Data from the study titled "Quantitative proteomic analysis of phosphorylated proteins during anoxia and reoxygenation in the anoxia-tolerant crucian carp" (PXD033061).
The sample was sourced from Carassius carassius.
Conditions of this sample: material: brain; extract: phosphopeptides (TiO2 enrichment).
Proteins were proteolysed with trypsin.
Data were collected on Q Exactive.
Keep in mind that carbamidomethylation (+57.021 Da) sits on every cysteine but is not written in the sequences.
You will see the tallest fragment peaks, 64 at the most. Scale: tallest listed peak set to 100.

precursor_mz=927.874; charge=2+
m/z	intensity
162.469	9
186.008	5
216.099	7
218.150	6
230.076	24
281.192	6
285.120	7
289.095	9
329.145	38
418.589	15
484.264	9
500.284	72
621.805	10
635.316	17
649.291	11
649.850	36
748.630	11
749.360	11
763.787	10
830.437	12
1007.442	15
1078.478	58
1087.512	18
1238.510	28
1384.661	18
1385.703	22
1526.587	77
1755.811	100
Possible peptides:
  NDVCQCAEENCSLQK, probability 99%
PTMs: only the fixed ones
Monoisotopic mass: 1853.7342 Da
Explained intensity: 42%
Backbone bonds with an ion: 7 of 14
Neutral mass: 1853.733 Da
Annotation:
230.076  b2
289.095  int CQ
329.145  b3
635.316  y5
749.360  y6
1007.442  y8
1078.478  y9
1238.510  y10
1526.587  y12